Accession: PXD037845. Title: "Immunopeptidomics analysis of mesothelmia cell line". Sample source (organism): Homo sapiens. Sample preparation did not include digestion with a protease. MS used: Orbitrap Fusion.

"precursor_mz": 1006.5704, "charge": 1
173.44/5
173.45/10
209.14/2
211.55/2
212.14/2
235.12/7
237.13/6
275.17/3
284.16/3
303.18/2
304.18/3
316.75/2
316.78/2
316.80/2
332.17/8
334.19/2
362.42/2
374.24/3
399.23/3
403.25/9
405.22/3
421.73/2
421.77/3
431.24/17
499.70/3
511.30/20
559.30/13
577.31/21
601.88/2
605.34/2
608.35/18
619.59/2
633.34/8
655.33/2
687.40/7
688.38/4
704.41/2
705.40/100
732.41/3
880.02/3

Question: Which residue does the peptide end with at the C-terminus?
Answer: K, that is, lysine.

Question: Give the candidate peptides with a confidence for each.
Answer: STIPPHVQK
Est. probability: 0.99

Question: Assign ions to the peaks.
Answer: y6 at 705.40; y4 at 511.30; y5 at 608.35; internal-PPHV at 431.24; internal-PPHVQ at 559.30; b6 at 633.34; internal-PPH at 332.17; internal-PH at 235.12; internal-HV at 237.13; y6-NH3 at 688.38; y3 at 374.24; b4 at 399.23; y2 at 275.17; b7 at 732.41; a6 at 605.34; internal-PHV at 334.19; a7 at 704.41; internal-HV-CO at 209.14

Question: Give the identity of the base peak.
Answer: The ion y6 gives the peak at m/z 705.40; it corresponds to the last 6 residues (PPHVQK), charge 1+.

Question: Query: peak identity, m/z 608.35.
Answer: m/z 608.35 is labelled y5, which refers to the last 5 residues (PHVQK), charge 1+.

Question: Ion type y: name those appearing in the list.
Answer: y2, y3, y4, y5 and y6.

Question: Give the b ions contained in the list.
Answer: b4, b6 and b7.